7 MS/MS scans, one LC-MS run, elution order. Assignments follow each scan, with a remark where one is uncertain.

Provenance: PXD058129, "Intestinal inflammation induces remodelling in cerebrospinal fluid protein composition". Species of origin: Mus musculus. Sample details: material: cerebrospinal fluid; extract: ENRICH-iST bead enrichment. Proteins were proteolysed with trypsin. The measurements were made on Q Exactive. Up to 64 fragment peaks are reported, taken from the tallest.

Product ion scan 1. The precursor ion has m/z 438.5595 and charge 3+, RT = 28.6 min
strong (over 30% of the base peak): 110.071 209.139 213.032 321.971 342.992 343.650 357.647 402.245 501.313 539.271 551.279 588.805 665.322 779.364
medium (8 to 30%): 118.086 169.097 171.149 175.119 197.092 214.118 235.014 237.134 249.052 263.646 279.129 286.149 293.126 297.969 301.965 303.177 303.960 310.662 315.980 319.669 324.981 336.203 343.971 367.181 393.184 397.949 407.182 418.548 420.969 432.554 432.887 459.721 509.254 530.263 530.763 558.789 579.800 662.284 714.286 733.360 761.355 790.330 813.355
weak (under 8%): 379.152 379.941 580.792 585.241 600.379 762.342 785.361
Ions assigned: -
Peptide candidates: not identified

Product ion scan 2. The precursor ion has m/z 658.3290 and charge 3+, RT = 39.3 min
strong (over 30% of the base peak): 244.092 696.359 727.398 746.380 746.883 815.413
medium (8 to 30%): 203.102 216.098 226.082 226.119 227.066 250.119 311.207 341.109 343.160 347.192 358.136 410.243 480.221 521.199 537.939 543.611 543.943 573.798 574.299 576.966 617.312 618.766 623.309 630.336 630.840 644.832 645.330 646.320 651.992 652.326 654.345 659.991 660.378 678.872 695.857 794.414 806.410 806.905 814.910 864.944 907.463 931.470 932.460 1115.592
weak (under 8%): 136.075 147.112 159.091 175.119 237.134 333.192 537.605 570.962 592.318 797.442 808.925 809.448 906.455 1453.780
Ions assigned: 175.12: y(1) +R, 573.80: y(10)(2+), 630.34: y(11)(2+) +L, 695.86: y(12)(2+) +M, 746.38: y(13)(2+) +T, 814.91: y(14)(2+) +H, 543.61: y(14)(3+), 244.09: b(2) +NE, 343.16: b(3) +V, 480.22: b(4) +H, 226.08: b(2)-H2O, 227.07: b(2)-NH3, 216.10: a(2), 543.94: y(14)(3+)+i, 574.30: y(10)(2+)+i, 630.84: y(11)(2+)+i, 696.36: y(12)(2+)+i, 746.88: y(13)(2+)+i, 815.41: y(14)(2+)+i
Peptide candidates:
1. NEVHTMLGQSTEEIRAR selected as M+2 (90%)
Intensity explained: 42%
Species: Mus musculus

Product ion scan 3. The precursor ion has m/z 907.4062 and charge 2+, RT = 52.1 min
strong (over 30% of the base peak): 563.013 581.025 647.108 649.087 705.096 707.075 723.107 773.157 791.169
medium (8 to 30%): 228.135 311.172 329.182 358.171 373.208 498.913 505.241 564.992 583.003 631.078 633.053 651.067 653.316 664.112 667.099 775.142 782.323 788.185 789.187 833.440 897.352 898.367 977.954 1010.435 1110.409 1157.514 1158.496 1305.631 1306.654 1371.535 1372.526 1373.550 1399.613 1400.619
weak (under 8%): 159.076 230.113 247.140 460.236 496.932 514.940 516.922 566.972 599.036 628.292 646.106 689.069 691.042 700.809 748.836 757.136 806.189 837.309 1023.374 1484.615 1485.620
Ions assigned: 837.31: y(7), 1023.37: y(8) +W, 1110.41: y(9) +S, 1371.54: y(12) +GGF, 1484.62: y(13) +L, 329.18: b(3) +LSQ, 311.17: b(3)-H2O, 898.37: prec-NH3(2+), 1485.62: y(13)+i
Peptide candidates:
1. LSQLGGFSWDNC[+57.0215]DEGK selected as M+1 (50%)
2. something unlisted (50%)

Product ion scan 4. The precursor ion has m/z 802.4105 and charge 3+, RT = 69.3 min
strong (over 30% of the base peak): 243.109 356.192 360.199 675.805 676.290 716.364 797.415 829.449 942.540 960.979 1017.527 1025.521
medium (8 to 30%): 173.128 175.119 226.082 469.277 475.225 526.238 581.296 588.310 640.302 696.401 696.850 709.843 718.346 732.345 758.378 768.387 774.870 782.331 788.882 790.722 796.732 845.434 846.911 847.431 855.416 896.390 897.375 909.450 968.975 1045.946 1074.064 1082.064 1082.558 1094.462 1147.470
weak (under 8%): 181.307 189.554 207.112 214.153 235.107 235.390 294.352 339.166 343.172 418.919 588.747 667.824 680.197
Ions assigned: 175.12: y(1) +R, 360.20: y(3) +NA, 475.23: y(4) +D, 588.31: y(5) +I, 716.36: y(6) +Q, 829.45: y(7) +L, 942.54: y(8) +L, 855.42: y(15)(2+), 968.98: y(17)(2+) +NL, 1025.52: y(18)(2+) +L, 1082.06: y(19)(2+) +I, 243.11: b(2) +NQ, 356.19: b(3) +I, 469.28: b(4) +L, 696.40: b(6) +NL, 343.17: y(3)-NH3, 226.08: b(2)-NH3, 339.17: b(3)-NH3, 796.73: prec-NH3(3+), 1082.56: y(19)(2+)+i
Peptide candidates:
1. NQILNLTTDNANILLQIDNAR with a potassium ion in place of a proton (+37.956 Da); the site is not settled (90%)
Species: Homo sapiens

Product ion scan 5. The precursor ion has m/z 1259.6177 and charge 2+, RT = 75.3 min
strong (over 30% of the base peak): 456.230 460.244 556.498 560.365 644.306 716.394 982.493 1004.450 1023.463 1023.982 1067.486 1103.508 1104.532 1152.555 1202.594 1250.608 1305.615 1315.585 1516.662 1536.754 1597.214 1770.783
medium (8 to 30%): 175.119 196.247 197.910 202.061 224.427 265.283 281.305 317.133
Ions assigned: 175.12: y(1) +R, 456.23: y(4) +SGH, 1004.45: y(9), 1103.51: y(10) +V, 1202.59: y(11) +V, 1023.46: y(18)(2+), 716.39: b(7), 982.49: b(9) +HE, 1250.61: prec-NH3(2+)
Peptide candidates:
1. TLGISPFHEFADVVFTANDSGHR selected as M+1 (90%)
Intensity explained: 37%
Species: Mus musculus

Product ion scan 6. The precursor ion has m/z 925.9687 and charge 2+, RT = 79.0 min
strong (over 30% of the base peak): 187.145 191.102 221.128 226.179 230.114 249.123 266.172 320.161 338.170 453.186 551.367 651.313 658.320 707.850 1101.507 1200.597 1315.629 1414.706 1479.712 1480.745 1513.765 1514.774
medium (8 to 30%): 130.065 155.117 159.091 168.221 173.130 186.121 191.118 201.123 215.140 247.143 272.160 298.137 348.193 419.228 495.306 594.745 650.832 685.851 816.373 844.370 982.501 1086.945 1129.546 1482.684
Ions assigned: 191.10: y(2) +TA, 338.17: y(3) +F, 215.14: b(2) +TL, 272.16: b(3) +G, 982.50: b(9), 1200.60: b(11) +FA, 1315.63: b(12) +D, 658.32: b(12)(2+), 1414.71: b(13) +V, 707.85: b(13)(2+), 1513.77: b(14) +V, 320.16: y(3)-H2O, 419.23: y(4)-H2O, 187.15: a(2), 201.12: internal-IS, 221.13: internal-FT-CO, 247.14: internal-VF, 249.12: internal-FT, 348.19: internal-VFT, 1514.77: b(14)+i
Peptide candidates:
1. TLGISPFHEFADVVFTA (99%)
Intensity explained: 57%
Species: Mus musculus
Peptide ends: one end was not made by the enzyme

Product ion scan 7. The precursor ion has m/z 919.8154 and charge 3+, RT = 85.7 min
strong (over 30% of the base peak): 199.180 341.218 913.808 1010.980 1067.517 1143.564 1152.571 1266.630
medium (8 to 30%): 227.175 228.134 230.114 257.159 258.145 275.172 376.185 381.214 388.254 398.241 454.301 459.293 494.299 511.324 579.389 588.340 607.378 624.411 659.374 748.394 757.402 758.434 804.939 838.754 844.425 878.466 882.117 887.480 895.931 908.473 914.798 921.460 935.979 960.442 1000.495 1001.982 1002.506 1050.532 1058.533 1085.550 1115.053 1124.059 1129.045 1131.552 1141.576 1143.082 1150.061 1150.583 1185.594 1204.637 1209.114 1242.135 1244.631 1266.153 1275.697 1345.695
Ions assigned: 275.17: y(2) +QK, 388.25: y(3) +L, 459.29: y(4) +A, 588.34: y(5) +E, 659.37: y(6) +A, 758.43: y(7) +V, 887.48: y(8) +E, 1002.51: y(9) +D, 1131.55: y(10) +E, 1244.63: y(11) +L, 1345.70: y(12) +T, 960.44: y(17)(2+), 1010.98: y(18)(2+) +T, 1067.52: y(19)(2+) +I, 1124.06: y(20)(2+) +L, 1152.57: y(21)(2+) +G, 1209.11: y(22)(2+) +L, 1266.15: y(23)(2+) +N, 844.43: y(23)(3+), 882.12: y(24)(3+) +L, 227.18: b(2) +LL, 341.22: b(3) +N, 454.30: b(4) +L, 511.32: b(5) +G, 624.41: b(6) +L, 1204.64: b(11), 1275.70: b(12) +A, 757.40: b(14)(2+) +HT, 878.47: b(16)(2+) +LE, 935.98: b(17)(2+) +D, 1000.50: b(18)(2+) +E, 1085.55: b(20)(2+) +VA, 1150.06: b(21)(2+) +E, 1185.59: b(22)(2+) +A, 1242.14: b(23)(2+) +L, 257.16: y(2)-H2O, 258.15: y(2)-NH3, 1001.98: y(18)-H2O(2+), 1115.05: y(20)-H2O(2+), 1143.56: y(21)-H2O(2+), 494.30: b(5)-NH3, 607.38: b(6)-NH3, 748.39: b(14)-H2O(2+), 804.94: b(15)-H2O(2+), 1141.58: b(21)-NH3(2+), 199.18: a(2), 913.81: prec-H2O(3+), 228.13: internal-LN, 398.24: internal-LNLG
Peptide candidates:
1. LLNLGLITESQAHTLEDEVAEALQK + a sodium ion in place of a proton (+21.982 Da) (site open) (90%)
Species: Mus musculus